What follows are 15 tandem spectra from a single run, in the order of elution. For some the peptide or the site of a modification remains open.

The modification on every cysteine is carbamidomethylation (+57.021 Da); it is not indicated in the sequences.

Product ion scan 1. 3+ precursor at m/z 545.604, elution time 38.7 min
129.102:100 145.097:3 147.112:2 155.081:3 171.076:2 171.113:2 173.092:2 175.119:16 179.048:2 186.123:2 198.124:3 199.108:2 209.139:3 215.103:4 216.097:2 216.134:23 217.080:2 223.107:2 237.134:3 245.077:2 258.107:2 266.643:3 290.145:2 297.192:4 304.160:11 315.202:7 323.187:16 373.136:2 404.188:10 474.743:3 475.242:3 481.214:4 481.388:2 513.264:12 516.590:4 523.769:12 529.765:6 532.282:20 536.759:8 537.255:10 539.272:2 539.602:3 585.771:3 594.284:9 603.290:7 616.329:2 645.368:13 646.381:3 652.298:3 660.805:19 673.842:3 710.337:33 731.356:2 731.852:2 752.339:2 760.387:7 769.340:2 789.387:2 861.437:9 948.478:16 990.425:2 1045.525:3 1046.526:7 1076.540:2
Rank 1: not identified

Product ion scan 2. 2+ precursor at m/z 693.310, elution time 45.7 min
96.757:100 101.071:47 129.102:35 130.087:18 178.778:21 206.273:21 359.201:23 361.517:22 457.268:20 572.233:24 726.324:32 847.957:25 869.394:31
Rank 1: KYLEECCLDR 0.60; alternatively something else 0.40
Fragment assignments: -

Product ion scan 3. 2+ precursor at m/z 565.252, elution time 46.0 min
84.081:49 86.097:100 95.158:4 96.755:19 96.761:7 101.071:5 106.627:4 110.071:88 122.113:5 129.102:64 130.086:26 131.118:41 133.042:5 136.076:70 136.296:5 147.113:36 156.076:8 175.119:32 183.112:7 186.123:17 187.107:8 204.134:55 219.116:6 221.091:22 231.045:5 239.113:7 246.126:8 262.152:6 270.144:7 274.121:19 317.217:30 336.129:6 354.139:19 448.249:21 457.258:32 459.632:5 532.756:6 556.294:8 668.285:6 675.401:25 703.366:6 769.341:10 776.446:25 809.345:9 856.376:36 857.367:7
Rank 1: LCSTENYSR 0.65; alternatively something else 0.35
Fragment assignments: 86.097 is immonium L/I | 133.042 is immonium C(cam) | 136.076 is immonium Y | 175.119 is y1 | 246.126 is a2 | 262.152 is y2 | 274.121 is b2 | 769.341 is y6 | 856.376 is y7

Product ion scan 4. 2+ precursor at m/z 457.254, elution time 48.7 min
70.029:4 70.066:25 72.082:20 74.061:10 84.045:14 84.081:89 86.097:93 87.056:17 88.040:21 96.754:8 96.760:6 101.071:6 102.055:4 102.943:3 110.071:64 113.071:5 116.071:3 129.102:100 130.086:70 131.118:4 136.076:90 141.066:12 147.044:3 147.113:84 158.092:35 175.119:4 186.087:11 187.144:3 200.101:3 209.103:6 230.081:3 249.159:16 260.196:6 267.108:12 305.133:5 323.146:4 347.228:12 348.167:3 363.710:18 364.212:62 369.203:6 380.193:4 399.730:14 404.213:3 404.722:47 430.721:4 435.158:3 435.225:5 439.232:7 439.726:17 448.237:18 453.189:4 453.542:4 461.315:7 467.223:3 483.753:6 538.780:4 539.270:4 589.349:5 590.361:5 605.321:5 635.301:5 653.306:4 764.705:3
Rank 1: KSTSYSLK 0.40; alternatively something else 0.60
Fragment assignments: 74.061 is immonium T | 84.081 is immonium K-NH3 | 86.097 is immonium L/I | 129.102 is y1-H2O | 130.086 is y1-NH3 | 136.076 is immonium Y | 147.113 is y1 | 260.196 is y2 | 347.228 is y3 | 404.213 is b4

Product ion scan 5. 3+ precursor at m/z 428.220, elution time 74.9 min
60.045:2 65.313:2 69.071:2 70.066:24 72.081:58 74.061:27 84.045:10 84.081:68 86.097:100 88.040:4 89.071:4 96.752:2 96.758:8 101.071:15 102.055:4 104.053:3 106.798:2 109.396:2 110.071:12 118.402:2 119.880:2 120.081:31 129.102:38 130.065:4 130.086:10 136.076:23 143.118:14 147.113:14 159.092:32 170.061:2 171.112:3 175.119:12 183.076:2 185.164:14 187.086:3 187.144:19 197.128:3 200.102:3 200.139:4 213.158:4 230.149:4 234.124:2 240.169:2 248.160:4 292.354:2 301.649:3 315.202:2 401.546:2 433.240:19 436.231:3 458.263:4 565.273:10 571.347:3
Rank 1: KTEVLM[Oxidation]ENFR 0.75; alternatively something else 0.25
Fragment assignments: 72.081 is immonium V | 74.061 is immonium T | 84.045 is immonium E-H2O | 84.081 is immonium K-NH3 | 86.097 is immonium L/I | 102.055 is immonium E | 104.053 is immonium M | 120.081 is immonium F | 175.119 is y1 | 230.149 is b2 | 436.231 is y3 | 458.263 is b4 | 565.273 is y4 | 571.347 is b5

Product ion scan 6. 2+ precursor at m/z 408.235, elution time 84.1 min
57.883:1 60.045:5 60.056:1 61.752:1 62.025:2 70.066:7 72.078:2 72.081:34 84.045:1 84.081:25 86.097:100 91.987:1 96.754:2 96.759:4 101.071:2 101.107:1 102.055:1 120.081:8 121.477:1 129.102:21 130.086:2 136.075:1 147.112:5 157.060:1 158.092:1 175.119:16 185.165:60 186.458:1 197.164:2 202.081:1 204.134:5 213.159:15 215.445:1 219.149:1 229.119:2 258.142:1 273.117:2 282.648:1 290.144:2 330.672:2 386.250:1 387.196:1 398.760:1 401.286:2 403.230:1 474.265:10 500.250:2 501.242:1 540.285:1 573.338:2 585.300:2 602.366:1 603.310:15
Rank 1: LVEALDR 0.80; alternatively something else 0.20
Fragment assignments: 72.081 is immonium V | 84.045 is immonium E-H2O | 86.097 is immonium L/I | 102.055 is immonium E | 158.092 is y1-NH3 | 175.119 is y1 | 185.165 is a2 | 213.159 is b2 | 229.119 is int(VE) | 273.117 is y2-NH3 | 290.144 is y2 | 403.230 is y3 | 474.265 is y4 | 585.300 is y5-H2O | 603.310 is y5

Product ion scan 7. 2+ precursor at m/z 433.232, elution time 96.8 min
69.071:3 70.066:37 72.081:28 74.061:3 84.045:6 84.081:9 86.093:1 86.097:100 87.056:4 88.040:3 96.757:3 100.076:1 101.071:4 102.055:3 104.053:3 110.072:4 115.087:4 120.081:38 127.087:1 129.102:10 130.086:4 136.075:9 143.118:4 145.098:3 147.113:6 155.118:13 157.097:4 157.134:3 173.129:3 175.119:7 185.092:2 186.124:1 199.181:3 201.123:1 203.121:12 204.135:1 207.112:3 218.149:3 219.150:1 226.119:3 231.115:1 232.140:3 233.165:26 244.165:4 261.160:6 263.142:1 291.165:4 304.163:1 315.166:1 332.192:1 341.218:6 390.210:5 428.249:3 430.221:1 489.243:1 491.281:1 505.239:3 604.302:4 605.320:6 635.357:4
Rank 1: VMGFVNAK 0.50; alternatively something else 0.50
Fragment assignments: 72.081 is immonium V | 84.081 is immonium K-NH3 | 87.056 is immonium N | 104.053 is immonium M | 120.081 is immonium F | 129.102 is y1-H2O | 130.086 is y1-NH3 | 147.113 is y1 | 201.123 is y2-NH3 | 203.121 is a2 | 218.149 is y2 | 231.115 is b2 | 304.163 is int(GFV) | 315.166 is y3-NH3 | 332.192 is y3

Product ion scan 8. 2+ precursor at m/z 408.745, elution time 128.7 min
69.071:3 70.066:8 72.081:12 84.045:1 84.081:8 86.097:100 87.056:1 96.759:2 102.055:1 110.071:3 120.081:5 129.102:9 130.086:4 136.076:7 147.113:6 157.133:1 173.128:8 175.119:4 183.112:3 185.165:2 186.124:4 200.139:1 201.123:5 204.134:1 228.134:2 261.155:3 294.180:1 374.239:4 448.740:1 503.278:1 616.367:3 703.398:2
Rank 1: ISLELGGK 0.90; alternatively VTLELGGK 0.05
Fragment assignments for the leading candidate: 84.045 is immonium E-H2O | 84.081 is immonium K-NH3 | 86.097 is immonium L/I | 102.055 is immonium E | 129.102 is y1-H2O | 130.086 is y1-NH3 | 147.113 is y1 | 173.128 is a2 | 183.112 is b2-H2O | 186.124 is y2-H2O | 201.123 is b2 | 204.134 is y2 | 228.134 is int(LGG) | 261.155 is y3 | 374.239 is y4 | 503.278 is y5 | 616.367 is y6 | 703.398 is y7

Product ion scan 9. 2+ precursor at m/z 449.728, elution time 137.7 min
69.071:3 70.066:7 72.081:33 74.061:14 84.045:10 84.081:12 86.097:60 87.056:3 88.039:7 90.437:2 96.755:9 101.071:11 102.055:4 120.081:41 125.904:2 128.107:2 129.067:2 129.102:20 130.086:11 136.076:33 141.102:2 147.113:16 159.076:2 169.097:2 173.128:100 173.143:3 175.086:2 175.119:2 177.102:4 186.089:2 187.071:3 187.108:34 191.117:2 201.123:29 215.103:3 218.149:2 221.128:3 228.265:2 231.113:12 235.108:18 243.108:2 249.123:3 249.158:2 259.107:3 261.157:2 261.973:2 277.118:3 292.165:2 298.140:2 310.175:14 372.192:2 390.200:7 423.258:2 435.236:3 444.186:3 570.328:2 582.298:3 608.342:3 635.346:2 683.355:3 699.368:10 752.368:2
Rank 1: SVSEVSYK 0.30; alternatively something else 0.70
Fragment assignments: 72.081 is immonium V | 84.045 is immonium E-H2O | 84.081 is immonium K-NH3 | 102.055 is immonium E | 129.102 is y1-H2O | 130.086 is y1-NH3 | 136.076 is immonium Y | 147.113 is y1 | 169.097 is b2-H2O | 187.108 is b2 | 292.165 is y2-H2O | 310.175 is y2

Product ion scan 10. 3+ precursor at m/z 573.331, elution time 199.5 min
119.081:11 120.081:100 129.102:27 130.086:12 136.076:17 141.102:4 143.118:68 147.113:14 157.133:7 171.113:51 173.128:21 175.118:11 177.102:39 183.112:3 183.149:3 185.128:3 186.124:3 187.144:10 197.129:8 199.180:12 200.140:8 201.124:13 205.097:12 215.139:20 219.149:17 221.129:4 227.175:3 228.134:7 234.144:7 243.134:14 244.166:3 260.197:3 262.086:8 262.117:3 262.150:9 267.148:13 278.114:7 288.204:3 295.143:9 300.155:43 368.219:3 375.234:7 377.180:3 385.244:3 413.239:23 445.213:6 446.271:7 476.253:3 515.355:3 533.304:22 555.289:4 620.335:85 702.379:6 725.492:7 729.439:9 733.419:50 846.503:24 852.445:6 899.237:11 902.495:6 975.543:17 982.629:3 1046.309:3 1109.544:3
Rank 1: unknown

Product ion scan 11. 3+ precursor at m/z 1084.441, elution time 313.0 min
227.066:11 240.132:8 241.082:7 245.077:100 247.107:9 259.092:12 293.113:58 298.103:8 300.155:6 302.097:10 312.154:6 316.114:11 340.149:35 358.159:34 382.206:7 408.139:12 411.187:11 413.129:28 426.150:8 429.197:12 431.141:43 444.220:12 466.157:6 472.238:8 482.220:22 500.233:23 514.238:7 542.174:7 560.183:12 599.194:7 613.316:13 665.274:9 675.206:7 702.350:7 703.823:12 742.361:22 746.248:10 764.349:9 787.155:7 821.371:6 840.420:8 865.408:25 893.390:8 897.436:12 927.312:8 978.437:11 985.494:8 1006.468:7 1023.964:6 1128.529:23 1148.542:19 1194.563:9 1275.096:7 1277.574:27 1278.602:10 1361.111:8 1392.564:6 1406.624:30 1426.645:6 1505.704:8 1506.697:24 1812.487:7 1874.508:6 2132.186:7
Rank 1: no peptide assigned

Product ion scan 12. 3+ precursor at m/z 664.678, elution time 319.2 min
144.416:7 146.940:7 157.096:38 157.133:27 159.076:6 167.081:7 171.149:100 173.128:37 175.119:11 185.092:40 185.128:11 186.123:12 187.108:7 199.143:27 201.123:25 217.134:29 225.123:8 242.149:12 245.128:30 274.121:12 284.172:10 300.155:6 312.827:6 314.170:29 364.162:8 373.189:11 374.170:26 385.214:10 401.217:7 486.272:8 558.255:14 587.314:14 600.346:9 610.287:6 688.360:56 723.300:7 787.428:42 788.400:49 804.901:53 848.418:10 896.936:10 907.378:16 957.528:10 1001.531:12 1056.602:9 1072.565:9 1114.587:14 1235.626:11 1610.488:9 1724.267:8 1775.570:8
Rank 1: none found

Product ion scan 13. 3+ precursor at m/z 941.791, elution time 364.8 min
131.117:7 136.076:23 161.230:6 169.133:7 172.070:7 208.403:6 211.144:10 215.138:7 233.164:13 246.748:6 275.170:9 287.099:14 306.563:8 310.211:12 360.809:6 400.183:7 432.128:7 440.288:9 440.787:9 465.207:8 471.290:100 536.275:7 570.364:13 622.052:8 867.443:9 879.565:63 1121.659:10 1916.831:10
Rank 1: no reliable match

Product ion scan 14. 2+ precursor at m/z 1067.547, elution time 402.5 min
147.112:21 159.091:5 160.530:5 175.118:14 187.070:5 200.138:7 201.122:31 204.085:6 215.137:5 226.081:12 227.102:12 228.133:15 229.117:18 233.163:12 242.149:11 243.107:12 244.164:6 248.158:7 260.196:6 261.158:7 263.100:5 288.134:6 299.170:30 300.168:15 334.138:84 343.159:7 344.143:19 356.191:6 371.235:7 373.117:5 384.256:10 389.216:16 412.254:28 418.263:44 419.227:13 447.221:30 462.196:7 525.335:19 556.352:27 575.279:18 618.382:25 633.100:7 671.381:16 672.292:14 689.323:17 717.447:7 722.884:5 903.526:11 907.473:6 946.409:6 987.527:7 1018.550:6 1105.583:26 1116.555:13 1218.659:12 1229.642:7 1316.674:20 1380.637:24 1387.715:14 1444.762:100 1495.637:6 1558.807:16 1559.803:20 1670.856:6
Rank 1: no peptide assigned

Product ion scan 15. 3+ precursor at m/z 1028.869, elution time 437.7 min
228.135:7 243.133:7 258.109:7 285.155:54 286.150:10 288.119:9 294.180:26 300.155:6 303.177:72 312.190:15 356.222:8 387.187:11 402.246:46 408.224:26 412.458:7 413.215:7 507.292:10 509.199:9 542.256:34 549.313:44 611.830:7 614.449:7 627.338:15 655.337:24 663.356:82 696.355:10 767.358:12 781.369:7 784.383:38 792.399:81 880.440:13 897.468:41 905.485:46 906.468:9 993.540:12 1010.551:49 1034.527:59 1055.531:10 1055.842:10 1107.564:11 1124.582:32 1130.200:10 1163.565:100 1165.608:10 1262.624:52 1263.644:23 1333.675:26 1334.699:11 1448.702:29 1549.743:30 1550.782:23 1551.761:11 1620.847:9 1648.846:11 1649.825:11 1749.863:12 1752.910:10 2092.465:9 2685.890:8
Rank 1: unidentified

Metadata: Biological source: Trichoplax sp. H2. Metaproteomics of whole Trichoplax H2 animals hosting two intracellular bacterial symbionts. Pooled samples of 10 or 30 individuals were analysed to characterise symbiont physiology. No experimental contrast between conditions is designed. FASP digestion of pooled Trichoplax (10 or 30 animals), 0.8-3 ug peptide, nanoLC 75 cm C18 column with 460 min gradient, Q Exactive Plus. Recorded for this sample: material: whole animals. The digest was prepared with trypsin. How were the ions fragmented? By HCD.